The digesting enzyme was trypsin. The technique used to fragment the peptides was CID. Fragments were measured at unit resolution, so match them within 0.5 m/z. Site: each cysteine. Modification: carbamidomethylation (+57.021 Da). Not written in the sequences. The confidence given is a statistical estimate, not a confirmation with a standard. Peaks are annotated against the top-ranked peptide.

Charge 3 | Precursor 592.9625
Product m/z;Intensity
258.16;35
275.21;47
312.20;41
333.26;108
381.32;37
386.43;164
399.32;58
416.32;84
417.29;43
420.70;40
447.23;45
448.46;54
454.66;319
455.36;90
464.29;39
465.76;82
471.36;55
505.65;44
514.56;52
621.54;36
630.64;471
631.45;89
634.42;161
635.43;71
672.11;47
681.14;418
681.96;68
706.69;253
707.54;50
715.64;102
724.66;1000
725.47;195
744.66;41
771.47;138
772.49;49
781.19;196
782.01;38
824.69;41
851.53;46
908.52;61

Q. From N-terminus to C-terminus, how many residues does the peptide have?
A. A total of 15 residues.

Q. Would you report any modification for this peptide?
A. No modifications to list.

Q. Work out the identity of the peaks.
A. 471.36 [y(4)], 634.42 [y(5) +Y], 771.47 [y(6) +H], 386.43 [y(6)++], 908.52 [y(7) +H], 630.64 [y(10)++ +TIH], 681.14 [y(11)++ +T], 724.66 [y(12)++ +S], 781.19 [y(13)++ +I], 824.69 [y(14)++ +S], 715.64 [y(12)-H2O++], 312.20 [b(3)-H2O], 399.32 [b(4)-H2O], 851.53 [b(8)-H2O], 454.66 [y(7)++ or y(11)+++], 635.43 [y(5) isotope], 772.49 [y(6) isotope]

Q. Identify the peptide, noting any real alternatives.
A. ESISTTIHHHYQAPR
Match confidence: 0.99

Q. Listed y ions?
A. y4, y5, y6, y7, y10, y11, y12, y13 and y14.